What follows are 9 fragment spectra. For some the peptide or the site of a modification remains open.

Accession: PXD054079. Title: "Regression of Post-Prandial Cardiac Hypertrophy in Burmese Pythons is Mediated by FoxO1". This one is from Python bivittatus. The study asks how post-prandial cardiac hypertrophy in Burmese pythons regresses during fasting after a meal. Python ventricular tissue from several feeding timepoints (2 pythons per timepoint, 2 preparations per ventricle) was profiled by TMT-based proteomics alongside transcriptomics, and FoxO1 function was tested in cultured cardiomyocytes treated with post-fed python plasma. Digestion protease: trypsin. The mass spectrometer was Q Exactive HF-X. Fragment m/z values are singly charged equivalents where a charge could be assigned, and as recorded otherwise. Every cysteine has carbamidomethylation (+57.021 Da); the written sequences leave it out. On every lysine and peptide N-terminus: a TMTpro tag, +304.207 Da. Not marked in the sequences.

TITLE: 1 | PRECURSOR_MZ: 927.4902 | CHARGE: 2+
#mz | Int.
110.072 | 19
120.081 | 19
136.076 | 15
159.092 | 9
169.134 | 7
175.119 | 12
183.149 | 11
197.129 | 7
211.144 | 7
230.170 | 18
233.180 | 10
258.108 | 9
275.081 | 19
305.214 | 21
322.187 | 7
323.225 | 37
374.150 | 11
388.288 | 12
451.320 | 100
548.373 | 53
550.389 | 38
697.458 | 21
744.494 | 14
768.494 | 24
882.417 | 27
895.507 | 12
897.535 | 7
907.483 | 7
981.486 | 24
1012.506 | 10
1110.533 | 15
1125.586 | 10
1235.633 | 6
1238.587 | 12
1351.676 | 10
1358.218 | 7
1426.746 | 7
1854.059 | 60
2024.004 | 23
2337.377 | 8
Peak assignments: no assignments
Proposed peptide: no reliable match
Observed mass: 1852.966 Da

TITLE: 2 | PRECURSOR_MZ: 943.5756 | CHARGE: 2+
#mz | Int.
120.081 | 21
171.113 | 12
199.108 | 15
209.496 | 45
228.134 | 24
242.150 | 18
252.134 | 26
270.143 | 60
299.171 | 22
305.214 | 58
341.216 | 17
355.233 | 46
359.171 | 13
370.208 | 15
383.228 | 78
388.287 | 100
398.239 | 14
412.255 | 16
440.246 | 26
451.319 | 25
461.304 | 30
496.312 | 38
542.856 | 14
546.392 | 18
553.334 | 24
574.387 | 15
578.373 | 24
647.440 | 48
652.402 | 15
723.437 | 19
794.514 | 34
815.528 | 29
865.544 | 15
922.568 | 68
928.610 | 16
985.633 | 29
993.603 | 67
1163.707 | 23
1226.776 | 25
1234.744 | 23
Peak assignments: no assignments
Proposed peptide: not identified
Observed mass: 1885.137 Da

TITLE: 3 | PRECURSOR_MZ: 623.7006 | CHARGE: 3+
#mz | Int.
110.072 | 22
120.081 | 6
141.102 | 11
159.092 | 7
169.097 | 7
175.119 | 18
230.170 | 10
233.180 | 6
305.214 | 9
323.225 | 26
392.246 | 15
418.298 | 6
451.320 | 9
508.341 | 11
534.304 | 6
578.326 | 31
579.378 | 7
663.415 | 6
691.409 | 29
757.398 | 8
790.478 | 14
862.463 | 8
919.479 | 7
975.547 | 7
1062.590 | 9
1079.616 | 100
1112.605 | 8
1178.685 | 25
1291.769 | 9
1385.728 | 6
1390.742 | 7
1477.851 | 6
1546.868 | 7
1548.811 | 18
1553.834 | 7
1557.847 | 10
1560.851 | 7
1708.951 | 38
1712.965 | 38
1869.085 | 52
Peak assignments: no assignments
Proposed peptide: unassigned
Observed mass: 1868.080 Da

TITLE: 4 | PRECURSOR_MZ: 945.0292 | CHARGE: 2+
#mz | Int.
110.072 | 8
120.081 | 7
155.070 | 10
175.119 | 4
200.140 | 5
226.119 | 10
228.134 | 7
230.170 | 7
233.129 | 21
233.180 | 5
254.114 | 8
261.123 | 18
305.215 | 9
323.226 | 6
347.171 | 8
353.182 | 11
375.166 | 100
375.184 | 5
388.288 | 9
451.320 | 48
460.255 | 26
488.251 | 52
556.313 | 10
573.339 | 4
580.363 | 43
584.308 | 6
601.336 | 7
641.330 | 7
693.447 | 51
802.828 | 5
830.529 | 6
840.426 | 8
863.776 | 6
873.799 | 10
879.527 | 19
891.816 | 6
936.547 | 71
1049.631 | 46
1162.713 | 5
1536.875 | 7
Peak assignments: no assignments
Proposed peptide: no peptide assigned
Observed mass: 1888.044 Da

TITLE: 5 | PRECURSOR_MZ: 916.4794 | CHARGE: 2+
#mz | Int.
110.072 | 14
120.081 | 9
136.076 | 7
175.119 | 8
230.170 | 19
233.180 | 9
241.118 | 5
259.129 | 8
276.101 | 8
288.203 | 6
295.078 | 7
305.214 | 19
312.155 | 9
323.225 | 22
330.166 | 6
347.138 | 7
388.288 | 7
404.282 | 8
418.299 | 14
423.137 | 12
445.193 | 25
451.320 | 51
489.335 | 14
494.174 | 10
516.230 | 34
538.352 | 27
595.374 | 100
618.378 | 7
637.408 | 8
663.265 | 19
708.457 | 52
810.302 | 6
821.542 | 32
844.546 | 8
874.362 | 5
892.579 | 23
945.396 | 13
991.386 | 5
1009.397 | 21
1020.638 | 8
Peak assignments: no assignments
Proposed peptide: no confident match
Observed mass: 1830.944 Da

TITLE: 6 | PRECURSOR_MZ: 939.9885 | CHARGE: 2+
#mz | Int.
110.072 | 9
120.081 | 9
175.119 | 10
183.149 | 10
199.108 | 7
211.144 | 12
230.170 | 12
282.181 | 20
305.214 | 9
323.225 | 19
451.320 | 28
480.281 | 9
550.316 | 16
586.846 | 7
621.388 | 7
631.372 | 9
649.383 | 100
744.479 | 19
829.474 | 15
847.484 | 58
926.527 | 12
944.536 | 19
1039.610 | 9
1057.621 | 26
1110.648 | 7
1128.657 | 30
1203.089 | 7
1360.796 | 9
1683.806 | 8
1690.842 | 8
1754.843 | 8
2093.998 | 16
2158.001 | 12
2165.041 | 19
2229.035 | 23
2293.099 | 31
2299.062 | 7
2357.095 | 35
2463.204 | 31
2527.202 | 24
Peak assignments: no assignments
Proposed peptide: no peptide assigned
Observed mass: 1877.962 Da

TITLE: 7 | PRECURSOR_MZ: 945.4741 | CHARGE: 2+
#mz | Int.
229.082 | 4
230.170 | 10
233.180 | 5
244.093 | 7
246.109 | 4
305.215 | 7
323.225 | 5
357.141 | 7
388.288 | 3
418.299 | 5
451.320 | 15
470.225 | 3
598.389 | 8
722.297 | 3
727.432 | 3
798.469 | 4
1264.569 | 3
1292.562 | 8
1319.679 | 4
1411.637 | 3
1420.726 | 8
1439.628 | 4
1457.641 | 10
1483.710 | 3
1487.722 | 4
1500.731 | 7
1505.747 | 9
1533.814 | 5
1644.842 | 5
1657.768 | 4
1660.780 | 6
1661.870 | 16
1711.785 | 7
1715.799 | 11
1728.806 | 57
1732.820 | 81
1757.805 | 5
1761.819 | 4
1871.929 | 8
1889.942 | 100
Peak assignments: no assignments
Proposed peptide: not identified
Observed mass: 1888.934 Da

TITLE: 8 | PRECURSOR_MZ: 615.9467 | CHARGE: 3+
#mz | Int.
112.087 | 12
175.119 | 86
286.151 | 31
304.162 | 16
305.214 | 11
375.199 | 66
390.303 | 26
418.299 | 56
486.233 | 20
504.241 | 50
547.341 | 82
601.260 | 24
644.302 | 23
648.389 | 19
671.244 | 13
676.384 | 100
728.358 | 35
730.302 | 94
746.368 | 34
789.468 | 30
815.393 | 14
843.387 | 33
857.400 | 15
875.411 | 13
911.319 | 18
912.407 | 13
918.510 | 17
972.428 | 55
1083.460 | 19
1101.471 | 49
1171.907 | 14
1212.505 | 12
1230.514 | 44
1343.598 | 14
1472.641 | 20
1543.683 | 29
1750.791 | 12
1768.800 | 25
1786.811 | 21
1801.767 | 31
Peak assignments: no assignments
Proposed peptide: not identified
Observed mass: 1844.818 Da

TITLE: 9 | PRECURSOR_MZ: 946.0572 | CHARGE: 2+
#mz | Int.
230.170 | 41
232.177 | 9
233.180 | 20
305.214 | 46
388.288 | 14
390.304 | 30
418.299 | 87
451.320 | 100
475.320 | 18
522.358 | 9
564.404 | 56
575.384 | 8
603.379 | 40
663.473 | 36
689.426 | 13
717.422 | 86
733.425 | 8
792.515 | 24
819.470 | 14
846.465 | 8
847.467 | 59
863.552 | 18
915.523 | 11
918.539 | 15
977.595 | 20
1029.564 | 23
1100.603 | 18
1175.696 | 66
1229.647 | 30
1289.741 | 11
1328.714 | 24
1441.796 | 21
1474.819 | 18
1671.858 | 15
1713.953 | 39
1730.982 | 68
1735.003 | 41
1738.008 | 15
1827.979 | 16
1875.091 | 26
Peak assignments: no assignments
Proposed peptide: no confident match
Observed mass: 1890.100 Da